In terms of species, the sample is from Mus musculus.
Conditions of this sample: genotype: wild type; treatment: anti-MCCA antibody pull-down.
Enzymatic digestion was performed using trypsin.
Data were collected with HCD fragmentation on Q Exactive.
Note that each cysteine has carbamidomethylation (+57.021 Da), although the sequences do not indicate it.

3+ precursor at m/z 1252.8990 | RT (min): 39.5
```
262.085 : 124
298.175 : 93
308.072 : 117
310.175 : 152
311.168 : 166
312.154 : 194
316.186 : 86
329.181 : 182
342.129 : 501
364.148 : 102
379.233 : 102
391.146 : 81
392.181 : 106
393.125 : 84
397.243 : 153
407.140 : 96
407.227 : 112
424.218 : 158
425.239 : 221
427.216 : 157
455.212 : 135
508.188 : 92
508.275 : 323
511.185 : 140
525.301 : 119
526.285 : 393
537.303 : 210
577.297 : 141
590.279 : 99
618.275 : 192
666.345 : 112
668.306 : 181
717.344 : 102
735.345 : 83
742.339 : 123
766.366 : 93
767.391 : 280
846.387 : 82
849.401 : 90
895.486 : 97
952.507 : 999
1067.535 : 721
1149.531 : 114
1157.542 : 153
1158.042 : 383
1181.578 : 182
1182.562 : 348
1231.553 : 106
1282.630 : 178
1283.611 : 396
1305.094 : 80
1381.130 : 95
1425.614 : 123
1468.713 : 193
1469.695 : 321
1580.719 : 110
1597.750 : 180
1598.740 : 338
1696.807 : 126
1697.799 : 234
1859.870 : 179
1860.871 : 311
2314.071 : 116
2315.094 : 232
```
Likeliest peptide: QVTLTCMVTDFM(+15.99)PEDIYVEWTNN(+0.98)GKTELNYK
Confidence: toss-up
Runners-up: QVTLTCM(+15.99)VTDFMPEDIYVEWTNN(+0.98)GKTELNYK, long shot
Localization is not certain.
Measured neutral mass: 3755.675 Da
Peak labels (top candidate): 310.175 -> y2, 424.218 -> y3, 537.303 -> y4, 666.345 -> y5, 767.391 -> y6, 895.486 -> y7, 952.507 -> y8, 1067.535 -> y9, 1181.578 -> y10, 1282.630 -> y11, 1468.713 -> y12, 1597.750 -> y13, 1696.807 -> y14, 1859.870 -> y15, 2314.071 -> y19, 1157.542 -> y19++, 329.181 -> b3, 1149.531 -> b10, 1580.719 -> y13-NH3, 311.168 -> b3-H2O, 312.154 -> b3-NH3, 425.239 -> b4-NH3, 525.301 -> b5-H2O, 526.285 -> b5-NH3, 1425.614 -> b12-H2O, 262.085 -> TC internal, 298.175 -> TLT-H2O internal, 316.186 -> TLT internal, 342.129 -> PED internal, 364.148 -> TDF internal, 391.146 -> CMV internal, 392.181 -> DIY internal, 393.125 -> TCM internal, 455.212 -> PEDI internal, 511.185 -> TDFM(+15.99) internal, 618.275 -> PEDIY internal, 717.344 -> PEDIYV internal, 1158.042 -> y19++ iso1, 1598.740 -> y13 iso1, 1697.799 -> y14 iso1, 1860.871 -> y15 iso1